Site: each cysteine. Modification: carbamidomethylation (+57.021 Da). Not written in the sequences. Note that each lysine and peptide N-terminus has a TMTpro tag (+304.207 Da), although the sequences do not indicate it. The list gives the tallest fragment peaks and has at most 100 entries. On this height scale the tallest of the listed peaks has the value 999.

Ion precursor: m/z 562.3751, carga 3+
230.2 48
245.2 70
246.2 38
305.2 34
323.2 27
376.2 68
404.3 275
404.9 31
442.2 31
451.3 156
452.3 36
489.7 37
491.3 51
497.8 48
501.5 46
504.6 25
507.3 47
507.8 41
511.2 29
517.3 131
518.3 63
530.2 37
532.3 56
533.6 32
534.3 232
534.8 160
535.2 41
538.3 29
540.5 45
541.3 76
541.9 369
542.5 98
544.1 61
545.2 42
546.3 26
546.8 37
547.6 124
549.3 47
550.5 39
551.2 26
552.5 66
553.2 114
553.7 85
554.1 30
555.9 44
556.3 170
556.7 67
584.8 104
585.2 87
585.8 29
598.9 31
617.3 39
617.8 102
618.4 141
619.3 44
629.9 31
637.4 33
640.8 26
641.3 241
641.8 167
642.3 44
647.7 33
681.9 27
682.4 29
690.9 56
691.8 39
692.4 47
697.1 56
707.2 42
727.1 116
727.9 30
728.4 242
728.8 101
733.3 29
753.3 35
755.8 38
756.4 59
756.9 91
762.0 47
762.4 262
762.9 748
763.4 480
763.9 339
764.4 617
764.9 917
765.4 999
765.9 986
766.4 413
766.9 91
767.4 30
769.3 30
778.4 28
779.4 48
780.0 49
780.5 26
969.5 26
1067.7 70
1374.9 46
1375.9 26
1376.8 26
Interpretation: VITPSKK (confidence 0.90)
Mods: only the fixed ones
Monoisotopic mass: 1684.1069 Da
Mass error: -2.0 ppm
Share of listed intensity explained: 15%
Backbone bonds with an ion: 4 of 6
Source protein: Mitochondrial ribonuclease P catalytic subunit (PRORP, O15091)
Position in protein: 239-245
Organism: Homo sapiens
Measured neutral mass: 1684.103 Da
Peak annotations: {"y(1)": 451.3, "y(4)": 1067.7, "y(4)^2": 534.3, "y(5)^2": 584.8, "y(6)^2": 641.3, "b(1)": 404.3, "b(2)": 517.3, "b(3)": 618.4, "b(6)^2": 617.8, "a(1)": 376.2, "parent-H2O^3": 556.3, "y(1) iso1": 452.3, "b(3) iso1": 619.3}

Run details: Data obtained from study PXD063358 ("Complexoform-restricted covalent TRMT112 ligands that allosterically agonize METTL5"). The sample comes from Homo sapiens. Experimental condition: strain: Ramos; material: cells; extract: streptavidin enrichment of probe-labelled proteins (protein-directed ABPP); method: TMT multiplex, MS3, Orbitrap; multiplexed conditions: DMSO or competitors FWG-1A, FWG-1B, FWG-2A, FWG-2B (50 µM, 3 h) followed by alkyne probes FWG-3A, FWG-3B, FWG-4A, FWG-4B (10 µM, 1 h); fraction: 10. Proteolysis was carried out with trypsin. MS2 fragmentation method: CID. Fragments were measured at unit resolution, so match them within 0.5 m/z.